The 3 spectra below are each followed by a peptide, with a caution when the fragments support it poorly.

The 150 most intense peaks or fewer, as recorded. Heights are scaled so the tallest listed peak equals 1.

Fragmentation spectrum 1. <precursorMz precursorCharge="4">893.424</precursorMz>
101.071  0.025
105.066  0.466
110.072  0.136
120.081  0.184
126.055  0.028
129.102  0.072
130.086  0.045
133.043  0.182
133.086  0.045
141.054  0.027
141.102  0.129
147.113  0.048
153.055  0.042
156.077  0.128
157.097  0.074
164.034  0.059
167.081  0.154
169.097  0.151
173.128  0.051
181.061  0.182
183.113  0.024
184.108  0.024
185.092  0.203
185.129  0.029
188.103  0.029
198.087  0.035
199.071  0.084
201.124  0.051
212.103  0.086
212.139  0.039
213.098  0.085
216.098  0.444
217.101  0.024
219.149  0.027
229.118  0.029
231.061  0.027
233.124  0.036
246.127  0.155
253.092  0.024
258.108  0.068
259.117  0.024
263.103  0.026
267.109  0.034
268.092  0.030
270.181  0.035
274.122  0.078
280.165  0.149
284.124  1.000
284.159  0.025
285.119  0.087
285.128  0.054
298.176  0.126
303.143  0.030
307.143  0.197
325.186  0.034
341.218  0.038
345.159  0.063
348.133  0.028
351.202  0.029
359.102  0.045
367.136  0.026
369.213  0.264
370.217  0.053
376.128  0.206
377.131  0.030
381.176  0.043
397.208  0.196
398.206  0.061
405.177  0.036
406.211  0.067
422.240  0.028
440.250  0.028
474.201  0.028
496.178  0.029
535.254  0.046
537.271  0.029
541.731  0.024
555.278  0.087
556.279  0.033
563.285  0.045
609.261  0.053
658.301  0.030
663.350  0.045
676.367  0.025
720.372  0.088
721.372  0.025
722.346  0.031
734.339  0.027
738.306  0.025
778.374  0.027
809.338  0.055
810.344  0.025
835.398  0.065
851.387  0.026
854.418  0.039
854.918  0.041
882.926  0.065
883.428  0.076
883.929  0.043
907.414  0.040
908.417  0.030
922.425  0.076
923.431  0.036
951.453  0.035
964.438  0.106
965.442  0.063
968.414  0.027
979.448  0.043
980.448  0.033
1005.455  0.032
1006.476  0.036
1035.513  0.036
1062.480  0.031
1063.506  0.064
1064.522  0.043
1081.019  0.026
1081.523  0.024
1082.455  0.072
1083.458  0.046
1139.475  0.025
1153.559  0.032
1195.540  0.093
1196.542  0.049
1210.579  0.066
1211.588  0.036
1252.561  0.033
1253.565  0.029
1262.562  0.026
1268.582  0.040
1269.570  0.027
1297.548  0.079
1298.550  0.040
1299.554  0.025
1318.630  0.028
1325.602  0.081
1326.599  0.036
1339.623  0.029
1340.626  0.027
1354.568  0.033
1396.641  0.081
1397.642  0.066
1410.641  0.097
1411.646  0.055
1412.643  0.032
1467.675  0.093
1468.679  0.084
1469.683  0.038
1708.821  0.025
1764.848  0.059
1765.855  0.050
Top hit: SQC[+57.0215]LAEIEHDNIPADLPSIAADFVED[+57.0215]KEVC[+57.0215]K
Confidence: very low
Other candidates: SQC[+57.0215]LAEIEHDNIPADLPSIAADFVEDK[+57.0215]EVC[+57.0215]K [very low]; SQC[+57.0215]LAEIEHDNIPADLPSIAADFVE[+57.0215]DKEVC[+57.0215]K [very low]
Annotation for the leading candidate: 101.071 imm. Q, 110.072 imm. H, 120.081 imm. F, 129.102 y1-H2O, 130.086 y1-NH3, 133.043 imm. C(cam), 147.113 y1, 188.103 a2, 198.087 b2-H2O, 199.071 b2-NH3, 216.098 b2, 217.101 b2 isotope, 258.108 int. AAD, 280.165 int. LPS-H2O, 284.124 int. PAD, 285.128 int. PAD isotope, 298.176 int. LPS, 307.143 y2, 325.186 int. NIP, 345.159 int. C[+57.0215]LA, 348.133 a3, 359.102 b3-NH3, 367.136 int. HDN, 369.213 int. PSIA, 370.217 int. PSIA isotope, 376.128 b3, 377.131 b3 isotope, 397.208 int. IPAD, 405.177 int. AADF, 406.211 y3, 440.250 int. PSIAA, 474.201 int. C[+57.0215]LAE, 496.178 int. EHDN, 535.254 y4, 555.278 int. PSIAAD, 556.279 int. PSIAAD isotope, 663.350 y5, 734.339 y12++, 835.398 y6, 882.926 y15++, 883.428 y15++ isotope, 883.929 y15++ 2nd isotope, 964.438 y7, 965.442 y7 isotope, 1063.506 y8, 1081.019 y19++, 1081.523 y19++ isotope, 1210.579 y9, 1211.588 y9 isotope, 1297.548 b11, 1298.550 b11 isotope, 1299.554 b11 2nd isotope, 1325.602 y10, 1326.599 y10 isotope, 1396.641 y11, 1397.642 y11 isotope, 1410.641 b12, 1411.646 b12 isotope, 1412.643 b12 2nd isotope, 1467.675 y12, 1468.679 y12 isotope, 1469.683 y12 2nd isotope, 1764.848 y15, 1765.855 y15 isotope

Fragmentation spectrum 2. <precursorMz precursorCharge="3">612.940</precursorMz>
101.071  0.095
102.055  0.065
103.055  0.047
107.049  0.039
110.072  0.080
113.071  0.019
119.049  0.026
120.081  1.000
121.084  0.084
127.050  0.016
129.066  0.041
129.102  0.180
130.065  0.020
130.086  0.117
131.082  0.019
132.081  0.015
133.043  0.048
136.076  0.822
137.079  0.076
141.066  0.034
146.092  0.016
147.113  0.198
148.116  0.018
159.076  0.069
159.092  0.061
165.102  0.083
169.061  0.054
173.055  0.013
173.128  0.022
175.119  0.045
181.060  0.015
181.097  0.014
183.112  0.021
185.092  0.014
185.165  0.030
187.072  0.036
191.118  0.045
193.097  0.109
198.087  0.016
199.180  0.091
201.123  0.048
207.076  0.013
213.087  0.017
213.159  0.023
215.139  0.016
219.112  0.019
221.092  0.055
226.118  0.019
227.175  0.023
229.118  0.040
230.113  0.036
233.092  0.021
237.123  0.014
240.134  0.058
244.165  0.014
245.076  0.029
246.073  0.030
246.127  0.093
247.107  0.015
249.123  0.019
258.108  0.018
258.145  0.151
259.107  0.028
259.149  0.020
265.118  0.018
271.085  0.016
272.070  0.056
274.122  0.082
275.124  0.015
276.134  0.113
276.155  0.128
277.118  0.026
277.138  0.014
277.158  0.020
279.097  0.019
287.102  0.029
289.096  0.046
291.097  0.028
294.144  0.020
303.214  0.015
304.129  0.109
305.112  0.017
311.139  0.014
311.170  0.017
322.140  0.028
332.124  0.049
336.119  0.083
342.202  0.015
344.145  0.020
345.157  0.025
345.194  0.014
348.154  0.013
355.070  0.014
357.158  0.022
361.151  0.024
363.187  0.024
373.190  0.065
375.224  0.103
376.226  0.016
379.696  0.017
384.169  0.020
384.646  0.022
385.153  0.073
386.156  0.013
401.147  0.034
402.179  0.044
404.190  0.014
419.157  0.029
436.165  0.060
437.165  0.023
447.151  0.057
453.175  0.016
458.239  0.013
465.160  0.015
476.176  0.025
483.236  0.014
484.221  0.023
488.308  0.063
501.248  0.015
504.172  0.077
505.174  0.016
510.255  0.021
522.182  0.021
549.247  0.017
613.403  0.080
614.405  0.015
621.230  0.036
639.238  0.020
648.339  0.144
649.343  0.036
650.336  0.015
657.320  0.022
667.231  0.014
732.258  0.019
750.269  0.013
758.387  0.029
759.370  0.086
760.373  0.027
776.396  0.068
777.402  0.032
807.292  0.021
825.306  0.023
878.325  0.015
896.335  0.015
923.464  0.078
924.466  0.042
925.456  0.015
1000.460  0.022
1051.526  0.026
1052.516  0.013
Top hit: EGYN[+0.9840]GYTGAFQC[+57.0215]LVEK
Confidence: high
Other candidates: none
Annotation: 101.071 imm. Q, 102.055 a1, 120.081 imm. F, 121.084 imm. F isotope, 129.066 int. GA, 129.102 y1-H2O, 130.086 y1-NH3, 133.043 imm. C(cam), 136.076 imm. Y, 137.079 imm. Y isotope, 147.113 y1, 148.116 y1 isotope, 159.076 a2, 169.061 b2-H2O, 173.055 int. N[+0.9840]G, 185.165 int. LV-CO, 187.072 b2, 191.118 int. AF-CO, 193.097 int. GY-CO, 201.123 int. VE-CO, 213.159 int. LV, 219.112 int. AF, 221.092 int. GY, 229.118 int. VE, 230.113 int. TGA, 237.123 int. YT-CO, 246.127 int. C[+57.0215]L-CO, 247.107 int. YT-H2O, 258.145 y2-H2O, 259.149 y2-H2O isotope, 265.118 int. YT, 274.122 int. C[+57.0215]L, 275.124 int. C[+57.0215]L isotope, 276.134 int. FQ, 276.155 y2, 277.138 int. FQ isotope, 277.158 y2 isotope, 279.097 int. YN[+0.9840], 289.096 int. QC[+57.0215], 322.140 a3, 332.124 b3-H2O, 336.119 int. GYN[+0.9840], 342.202 int. LVE, 373.190 int. C[+57.0215]LV, 375.224 y3, 376.226 y3 isotope, 379.696 y6-H2O++, 402.179 int. QC[+57.0215]L, 404.190 int. GAFQ, 436.165 int. FQC[+57.0215], 437.165 a4, 447.151 b4-H2O, 465.160 b4, 488.308 y4, 501.248 int. QC[+57.0215]LV, 504.172 b5-H2O, 505.174 b5-H2O isotope, 522.182 b5, 549.247 int. FQC[+57.0215]L, 648.339 y5, 649.343 y5 isotope, 667.231 b6-H2O, 758.387 y6-H2O, 759.370 y6-NH3, 760.373 y6-NH3 isotope, 776.396 y6, 777.402 y6 isotope, 825.306 b8-H2O, 896.335 b9-H2O, 923.464 y7, 924.466 y7 isotope, 1051.526 y9

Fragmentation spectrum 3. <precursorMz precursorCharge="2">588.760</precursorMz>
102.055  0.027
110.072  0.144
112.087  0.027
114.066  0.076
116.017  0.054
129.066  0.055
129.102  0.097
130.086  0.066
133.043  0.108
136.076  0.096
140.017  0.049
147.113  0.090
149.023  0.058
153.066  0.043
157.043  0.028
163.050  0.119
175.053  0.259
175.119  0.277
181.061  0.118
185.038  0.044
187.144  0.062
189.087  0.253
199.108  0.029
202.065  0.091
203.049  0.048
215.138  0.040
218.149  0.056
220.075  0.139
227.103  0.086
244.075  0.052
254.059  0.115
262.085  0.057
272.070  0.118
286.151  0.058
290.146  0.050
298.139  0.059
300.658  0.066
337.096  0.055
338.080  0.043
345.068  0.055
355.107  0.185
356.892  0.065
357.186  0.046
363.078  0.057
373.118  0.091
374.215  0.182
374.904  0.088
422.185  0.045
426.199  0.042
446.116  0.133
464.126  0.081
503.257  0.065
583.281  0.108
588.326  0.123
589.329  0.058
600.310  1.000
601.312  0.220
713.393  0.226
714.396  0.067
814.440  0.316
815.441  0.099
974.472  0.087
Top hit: [+42.0106]-C[+57.0215]C[+57.0215]TLPEAQR
Confidence: fairly high
Other candidates: none
Annotation: 102.055 imm. E, 112.087 imm. R-NH3, 133.043 imm. C(cam), 175.053 a1, 175.119 y1, 187.144 int. TL-CO, 199.108 int. PE-CO, 203.049 b1, 215.138 int. TL, 227.103 int. PE, 244.075 int. C[+57.0215]T-H2O, 262.085 int. C[+57.0215]T, 286.151 y2-NH3, 298.139 int. PEA, 300.658 y5++, 345.068 b2-H2O, 357.186 y3-NH3, 363.078 b2, 374.215 y3, 426.199 int. PEAQ, 446.116 b3-H2O, 464.126 b3, 503.257 y4, 583.281 y5-NH3, 600.310 y5, 601.312 y5 isotope, 713.393 y6, 714.396 y6 isotope, 814.440 y7, 815.441 y7 isotope, 974.472 y8

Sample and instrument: Sample: Rattus norvegicus. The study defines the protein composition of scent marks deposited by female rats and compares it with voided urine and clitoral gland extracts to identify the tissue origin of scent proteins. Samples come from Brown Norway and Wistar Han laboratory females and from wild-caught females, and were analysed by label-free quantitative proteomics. Scent marks, urine or clitoral gland extracts diluted in 25 mM ammonium bicarbonate, in-solution trypsin digestion; nanoLC C18 (50 cm) 3-40% acetonitrile gradient, Q Exactive or Q Exactive HF, DDA top-10 HCD, label-free quantification. The protease used was trypsin.